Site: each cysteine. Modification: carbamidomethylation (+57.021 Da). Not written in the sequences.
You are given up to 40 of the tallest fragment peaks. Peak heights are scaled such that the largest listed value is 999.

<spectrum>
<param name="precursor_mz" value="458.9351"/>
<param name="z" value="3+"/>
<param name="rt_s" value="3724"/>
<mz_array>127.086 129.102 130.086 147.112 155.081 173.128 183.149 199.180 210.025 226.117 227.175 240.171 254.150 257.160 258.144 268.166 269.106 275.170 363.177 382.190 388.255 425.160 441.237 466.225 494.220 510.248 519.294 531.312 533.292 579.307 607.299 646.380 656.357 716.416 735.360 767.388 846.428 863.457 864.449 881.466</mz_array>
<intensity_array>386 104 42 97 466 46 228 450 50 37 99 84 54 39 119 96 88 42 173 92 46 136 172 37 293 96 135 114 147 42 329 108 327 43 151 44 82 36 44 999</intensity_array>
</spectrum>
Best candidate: ILGPIPQHMIQK
How sure: 99%
PTMs: none
Formula: C63H107N17O15S
Theoretical neutral mass: 1373.7853 Da
Precursor error: -1.3 ppm
Share of listed intensity explained: 80%
Cleavages seen: 7 of 11
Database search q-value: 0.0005
Protein: Dual specificity protein kinase CLK4 (CLK4, Q9HAZ1)
Protein's organism: Homo sapiens
Observed mass: 1373.783 Da
Residues the ladder does not order: G3-I5, P6-Q7
Matched peaks: [(127.086, "internal-GP-CO"), (129.102, "y1-H2O"), (130.086, "y1-NH3"), (147.112, "y1"), (155.081, "internal-GP"), (199.180, "a2"), (226.117, "internal-PQ"), (227.175, "b2"), (257.160, "y2-H2O"), (258.144, "y2-NH3"), (268.166, "internal-LGP"), (269.106, "internal-HM"), (275.170, "y2"), (363.177, "internal-PQH"), (382.190, "internal-HMI"), (388.255, "y3"), (441.237, "y7 2+"), (494.220, "internal-PQHM"), (510.248, "internal-QHMI"), (519.294, "y4"), (607.299, "internal-PQHMI"), (656.357, "y5"), (735.360, "internal-PQHMIQ"), (767.388, "y6-NH3"), (864.449, "y7-NH3"), (881.466, "y7")]

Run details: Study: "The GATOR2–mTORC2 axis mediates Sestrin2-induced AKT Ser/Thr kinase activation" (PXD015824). Organism(s): Homo sapiens. Recorded for this sample: strain: HepG2; material: cell lysate; extract: anti-Flag pull-down; time: 24 h after adenovirus. The enzyme used for digestion was trypsin. Acquisition: HCD on Orbitrap Fusion.